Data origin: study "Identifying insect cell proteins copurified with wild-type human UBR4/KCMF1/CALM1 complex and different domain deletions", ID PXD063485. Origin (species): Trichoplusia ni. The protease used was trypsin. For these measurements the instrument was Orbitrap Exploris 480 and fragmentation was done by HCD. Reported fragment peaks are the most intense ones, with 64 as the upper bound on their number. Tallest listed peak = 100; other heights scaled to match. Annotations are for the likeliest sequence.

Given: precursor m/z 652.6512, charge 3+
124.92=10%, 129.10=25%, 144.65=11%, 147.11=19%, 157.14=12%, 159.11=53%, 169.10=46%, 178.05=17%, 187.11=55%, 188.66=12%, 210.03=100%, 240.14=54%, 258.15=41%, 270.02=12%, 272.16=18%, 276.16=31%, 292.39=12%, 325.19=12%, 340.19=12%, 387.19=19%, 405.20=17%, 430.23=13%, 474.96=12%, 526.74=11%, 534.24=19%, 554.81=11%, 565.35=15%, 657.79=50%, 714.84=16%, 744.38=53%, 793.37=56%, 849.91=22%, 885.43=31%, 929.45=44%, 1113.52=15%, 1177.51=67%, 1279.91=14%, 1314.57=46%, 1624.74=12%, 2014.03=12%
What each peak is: 147.11 = y1 +K; 276.16 = y2 +E; 405.20 = y3 +E; 534.24 = y4 +E; 744.38 = y6 +PL; 1177.51 = y10; 1314.57 = y11 +H; 657.79 = y11++; 793.37 = y14++ +SAL; 849.91 = y15++ +L; 885.43 = y16++ +A; 187.11 = b2 +VS; 258.15 = b3 +A; 129.10 = y1-H2O; 387.19 = y3-H2O; 169.10 = b2-H2O; 240.14 = b3-H2O; 159.11 = a2; 272.16 = int SAL; 340.19 = int PLE
Putative peptide: VSALSALHSDC[Carbamidomethyl]APLEEEK 99%
PTMs: carbamidomethylation on C11
Monoisotopic mass: 1954.9306 Da
Bonds covered: 10 of 17
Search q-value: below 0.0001
Protein match: Protein bicaudal D isoform X1 (LOC113503376, A0A7E5WK65)